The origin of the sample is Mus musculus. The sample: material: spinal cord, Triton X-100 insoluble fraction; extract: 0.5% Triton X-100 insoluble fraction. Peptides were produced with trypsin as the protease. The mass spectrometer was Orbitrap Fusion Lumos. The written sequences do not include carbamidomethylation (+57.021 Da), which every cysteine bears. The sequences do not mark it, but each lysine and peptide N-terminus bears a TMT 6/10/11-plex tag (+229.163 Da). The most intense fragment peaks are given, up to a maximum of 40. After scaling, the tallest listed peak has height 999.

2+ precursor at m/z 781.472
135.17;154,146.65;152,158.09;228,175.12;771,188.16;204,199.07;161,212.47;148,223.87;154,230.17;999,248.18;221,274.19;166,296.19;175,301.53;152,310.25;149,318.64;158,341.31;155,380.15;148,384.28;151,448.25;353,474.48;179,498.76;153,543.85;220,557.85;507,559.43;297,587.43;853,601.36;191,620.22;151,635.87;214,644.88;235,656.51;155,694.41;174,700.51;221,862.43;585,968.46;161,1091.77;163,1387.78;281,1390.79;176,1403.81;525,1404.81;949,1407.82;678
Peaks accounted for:
175.12 → y1
274.19 → y2
448.25 → y4
862.43 → y8
587.43 → b1
700.51 → b2
557.85 → b6++
601.36 → b7++
644.88 → b8++
694.41 → b9++
158.09 → y1-NH3
635.87 → b8-H2O++
559.43 → a1
230.17 → cleaved tag
Sequence: KLPTSESSVR, high, 98%
Modifications: only the fixed ones | Calculated mass: 1560.9241 Da | Matched intensity: 49% | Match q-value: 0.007 | Observed mass: 1560.929 Da